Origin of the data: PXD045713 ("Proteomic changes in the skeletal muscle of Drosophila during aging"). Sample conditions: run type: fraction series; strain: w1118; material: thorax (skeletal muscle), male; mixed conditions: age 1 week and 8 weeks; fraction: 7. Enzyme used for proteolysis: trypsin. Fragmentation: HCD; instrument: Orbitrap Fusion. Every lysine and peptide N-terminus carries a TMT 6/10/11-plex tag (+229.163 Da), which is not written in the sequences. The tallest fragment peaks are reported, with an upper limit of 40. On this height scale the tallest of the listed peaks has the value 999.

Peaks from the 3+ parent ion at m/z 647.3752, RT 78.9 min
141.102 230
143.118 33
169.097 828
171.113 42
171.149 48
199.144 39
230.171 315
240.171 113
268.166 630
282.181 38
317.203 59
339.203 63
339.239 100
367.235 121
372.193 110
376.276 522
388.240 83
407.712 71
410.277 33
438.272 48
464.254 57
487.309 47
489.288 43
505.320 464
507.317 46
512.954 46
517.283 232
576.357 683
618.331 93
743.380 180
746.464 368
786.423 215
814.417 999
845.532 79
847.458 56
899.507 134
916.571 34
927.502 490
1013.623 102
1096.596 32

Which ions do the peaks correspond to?
- y1, 376.28
- y2, 505.32
- y3, 576.36
- y5, 746.46
- y6, 845.53
- y7, 916.57
- y8, 1013.62
- y8^2, 507.32
- b1, 317.20
- b2, 388.24
- b3, 517.28
- b5, 743.38
- b6, 814.42
- b7, 927.50
- y2-18, 487.31
- a3, 489.29
- a6, 786.42
- a7, 899.51
- PA-28 internal, 141.10
- AV-28 internal, 143.12
- PA internal, 169.10
- AV internal, 171.11
- VV-28 internal, 171.15
- VV internal, 199.14
- PAV internal, 268.17
- PAI internal, 282.18
- PAVV internal, 367.24
- PAVVA internal, 438.27
- whole tag, 230.17

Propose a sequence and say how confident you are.
SAEEPAIPAVVAAEK [99%]

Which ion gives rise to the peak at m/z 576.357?
m/z 576.357, ion y3, the last 3 residues (AEK), charge 1+.

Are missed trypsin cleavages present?
No, none.